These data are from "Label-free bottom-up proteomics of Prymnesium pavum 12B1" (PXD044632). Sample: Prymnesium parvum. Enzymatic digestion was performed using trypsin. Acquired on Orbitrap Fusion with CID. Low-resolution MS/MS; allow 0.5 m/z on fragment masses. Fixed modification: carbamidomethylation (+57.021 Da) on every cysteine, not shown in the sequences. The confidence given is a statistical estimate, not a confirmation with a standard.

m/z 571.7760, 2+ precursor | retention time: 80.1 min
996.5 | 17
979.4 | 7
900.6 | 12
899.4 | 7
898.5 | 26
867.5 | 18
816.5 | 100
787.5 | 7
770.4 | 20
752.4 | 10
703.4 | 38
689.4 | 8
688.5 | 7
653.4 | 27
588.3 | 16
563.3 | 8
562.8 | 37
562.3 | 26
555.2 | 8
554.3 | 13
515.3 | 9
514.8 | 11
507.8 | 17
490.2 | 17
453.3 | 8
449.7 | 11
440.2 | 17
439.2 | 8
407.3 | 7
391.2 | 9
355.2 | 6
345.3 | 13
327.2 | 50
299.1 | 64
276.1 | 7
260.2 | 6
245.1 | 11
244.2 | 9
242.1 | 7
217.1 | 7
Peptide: YYIDGWTPK (0.99)
PTMs: none
Formula: C56H75N11O15
Monoisotopic mass: 1141.5444 Da
Error: -6.1 ppm
Share of listed intensity explained: 57%
Bond coverage: 7 of 8
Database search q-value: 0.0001
Protein: Ubiquitin carboxyl-terminal hydrolase (AB1Y20_001974, A0AB34J9S7)
Peak identities:
y(7) 816.5
a(2) 299.1
b(2) 327.2
y(6) 703.4
precursor-H2O++ 562.8
a(6) 770.4
b(3) 440.2
b(8) 996.5
y(8)++ 490.2
y(5) 588.3
y(3) 345.3
y(2) 244.2
b(7) 899.4